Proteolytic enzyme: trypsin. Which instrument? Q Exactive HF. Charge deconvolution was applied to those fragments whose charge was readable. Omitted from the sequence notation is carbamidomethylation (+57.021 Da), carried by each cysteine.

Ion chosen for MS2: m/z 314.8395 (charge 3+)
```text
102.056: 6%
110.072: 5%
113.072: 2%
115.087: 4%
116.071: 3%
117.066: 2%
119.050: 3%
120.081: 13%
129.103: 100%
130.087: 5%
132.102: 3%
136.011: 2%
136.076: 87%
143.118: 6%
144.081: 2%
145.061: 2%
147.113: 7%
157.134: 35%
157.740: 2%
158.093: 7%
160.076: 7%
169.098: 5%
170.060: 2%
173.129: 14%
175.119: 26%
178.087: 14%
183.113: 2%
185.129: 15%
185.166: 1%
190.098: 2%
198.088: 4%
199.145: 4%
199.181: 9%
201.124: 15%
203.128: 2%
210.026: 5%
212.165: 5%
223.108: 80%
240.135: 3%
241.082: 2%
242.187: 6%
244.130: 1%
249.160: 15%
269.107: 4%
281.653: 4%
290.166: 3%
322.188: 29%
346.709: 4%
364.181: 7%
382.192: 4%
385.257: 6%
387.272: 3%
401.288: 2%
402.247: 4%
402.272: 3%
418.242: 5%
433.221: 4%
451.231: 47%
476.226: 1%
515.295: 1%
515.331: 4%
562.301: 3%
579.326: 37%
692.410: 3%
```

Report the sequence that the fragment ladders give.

Precursor at m/z 314.8395 and 3+, hence neutral mass 941.497 Da.

y ions in order from the C-terminus, measured from water plus a proton (19.018):
y1 175.119: +156.101 = R
y2 322.188: +147.069 = F
y3 451.231: +129.043 = E
y4 579.326: +128.095 = K
y5 692.410: +113.084 = L/I
Taking the last y ion from MH+ leaves 250.09 = a gap consistent with S + Y

Reading, N- to C-terminus: (250.09 Da)LKEFR (unresolved stretches are given as masses). I and L are not distinguished.

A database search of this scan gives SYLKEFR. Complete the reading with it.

SY accounts for the 250.09 gap (calc. 250.095).
Peptide mass: 941.497 Da (calculated).

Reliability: 0.99
Identified fragments:
y1 175.119
y2 322.188
y3 451.231
y4 579.326
y4++ 290.166
y5 692.410
y5++ 346.709
y1-NH3 158.093
y3-H2O 433.221
y4-NH3 562.301
y4-NH3++ 281.653
a2 223.108
internal LK 242.187
Imm-E 102.056
Imm-F 120.081
Imm-Y 136.076